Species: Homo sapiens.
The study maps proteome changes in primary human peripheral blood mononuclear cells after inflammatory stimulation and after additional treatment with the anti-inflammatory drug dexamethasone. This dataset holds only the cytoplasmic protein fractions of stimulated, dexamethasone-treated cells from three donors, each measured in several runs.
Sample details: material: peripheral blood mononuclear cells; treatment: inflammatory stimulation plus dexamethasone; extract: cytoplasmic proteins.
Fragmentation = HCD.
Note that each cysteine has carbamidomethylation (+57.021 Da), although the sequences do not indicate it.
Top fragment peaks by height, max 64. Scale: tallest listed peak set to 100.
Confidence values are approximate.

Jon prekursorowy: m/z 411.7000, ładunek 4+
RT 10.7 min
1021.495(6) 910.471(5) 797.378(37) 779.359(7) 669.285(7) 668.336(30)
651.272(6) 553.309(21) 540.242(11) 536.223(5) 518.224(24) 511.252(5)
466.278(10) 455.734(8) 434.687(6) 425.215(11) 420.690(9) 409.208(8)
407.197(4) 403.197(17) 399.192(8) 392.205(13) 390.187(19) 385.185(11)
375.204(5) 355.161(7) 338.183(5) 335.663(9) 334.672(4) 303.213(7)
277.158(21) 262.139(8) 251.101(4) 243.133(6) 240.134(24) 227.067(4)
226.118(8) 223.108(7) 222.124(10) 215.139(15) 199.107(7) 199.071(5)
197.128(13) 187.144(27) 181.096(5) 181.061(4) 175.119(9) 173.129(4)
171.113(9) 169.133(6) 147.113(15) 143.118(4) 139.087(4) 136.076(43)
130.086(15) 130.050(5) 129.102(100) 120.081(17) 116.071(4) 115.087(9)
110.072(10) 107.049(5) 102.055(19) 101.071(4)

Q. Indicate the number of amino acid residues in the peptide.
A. 13 residues.

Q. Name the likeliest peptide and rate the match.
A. EKYDPTIEDSYRK
Match probability: 90%

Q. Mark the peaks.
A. 147.113 is y1, 303.213 is y2, 466.278 is y3, 553.309 is y4, 277.158 is y4^2, 668.336 is y5, 334.672 is y5^2, 797.378 is y6, 399.192 is y6^2, 910.471 is y7, 455.734 is y7^2, 129.102 is y1-H2O, 130.086 is y1-NH3, 390.187 is y6-H2O^2, 240.134 is b2-H2O, 403.197 is b3-H2O, 518.224 is b4-H2O, 102.055 is a1, 407.197 is parent-H2O^4, 171.113 is int. PT-CO, 181.096 is int. PT-H2O, 187.144 is int. TI-CO, 197.128 is int. TI-H2O, 199.107 is int. PT, 215.139 is int. TI, 223.108 is int. SY-CO, 243.133 is int. IE, 251.101 is int. SY, 136.076 is imm. Y

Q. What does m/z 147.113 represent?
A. m/z 147.113 is assigned as y1, that is, the last residue (K), charge 1+.

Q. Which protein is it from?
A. Ras-related protein Rap-1A (RAP1A, P62834), residues 30 to 42; the same sequence is also encoded elsewhere (other genes: 1).

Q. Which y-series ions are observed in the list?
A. y1, y2, y3, y4, y5, y6 and y7.